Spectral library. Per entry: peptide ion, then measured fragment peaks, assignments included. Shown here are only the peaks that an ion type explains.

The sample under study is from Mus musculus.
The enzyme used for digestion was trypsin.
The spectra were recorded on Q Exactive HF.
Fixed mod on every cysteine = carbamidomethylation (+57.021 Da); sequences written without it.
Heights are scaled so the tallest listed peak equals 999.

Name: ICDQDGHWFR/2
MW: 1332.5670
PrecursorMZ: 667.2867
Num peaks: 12
322.184 95 y2
464.706 203 y7-NH3 2+
508.265 56 y3
632.236 84 b5
645.321 67 y4
702.346 536 y5
928.392 61 y7-NH3
945.436 130 y7
1060.456 551 y8
1202.495 72 y9-H2O
1220.486 951 y9
1333.573 999 parent
Confidence: 0.99

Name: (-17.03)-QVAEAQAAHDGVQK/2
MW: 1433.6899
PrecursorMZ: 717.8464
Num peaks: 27
254.143 21 a3
275.169 16 y2
408.194 19 internal QAAH
411.181 90 b4
431.258 65 y4
468.724 21 y9-NH3 2+
477.241 41 y9 2+
482.216 67 b5
512.762 21 y10 2+
528.271 53 y5-H2O
546.283 152 y5
568.776 40 y11-NH3 2+
577.276 49 y11 2+
610.280 21 b6
612.803 57 y12 2+
666.311 43 y6-NH3
681.318 95 b7
683.339 114 y6
708.838 19 parent-H2O 2+
737.357 18 y7-NH3
754.379 228 y7
825.414 134 y8
953.474 88 y9
1004.434 46 b10
1024.528 24 y10
1160.534 20 b12
1434.685 999 parent
Confidence: 0.99

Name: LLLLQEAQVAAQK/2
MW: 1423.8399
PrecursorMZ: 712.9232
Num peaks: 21
227.173 253 b2
329.142 82 internal QEA
340.253 435 b3
346.206 134 y3
371.187 99 internal LQE
400.214 97 y4-NH3
417.240 320 y4
453.334 100 b4
516.311 163 y5
599.840 48 y11 2+
644.367 235 y6
656.380 62 y12 2+
715.402 644 y7
826.437 38 y8-H2O
844.446 999 y8
954.488 164 y9-H2O
955.486 298 y9-NH3
972.508 800 y9
1068.563 67 y10-NH3
1085.589 866 y10
1198.677 246 y11
Confidence: 0.99

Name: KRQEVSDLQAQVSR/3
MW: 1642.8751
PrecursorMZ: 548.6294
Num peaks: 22
344.690 51 y6 2+
361.215 36 y3
364.702 48 b6 2+
422.215 32 b7 2+
469.751 35 b8-H2O 2+
472.250 43 y4-NH3
489.277 143 y4
493.253 34 y9-H2O 2+
493.739 62 y9-NH3 2+
524.287 39 b4-H2O
542.305 58 b4
560.308 440 y5
578.302 83 b10 2+
641.368 35 b5
671.343 53 y6-NH3
688.368 196 y6
801.443 20 y7
928.506 28 a8
956.509 68 b8
1084.565 211 b9
1283.654 154 b11
1643.869 999 parent
Confidence: 0.99

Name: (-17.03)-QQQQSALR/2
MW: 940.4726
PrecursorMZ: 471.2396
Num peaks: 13
212.102 88 a2
288.200 116 y2
351.134 78 b3-NH3
359.238 190 y3
368.149 262 b3
428.258 69 y4-H2O
446.269 999 y4
496.213 88 b4
556.317 40 y5-H2O
557.300 150 y5-NH3
574.326 813 y5
685.357 333 y6-NH3
702.386 570 y6
Confidence: 0.99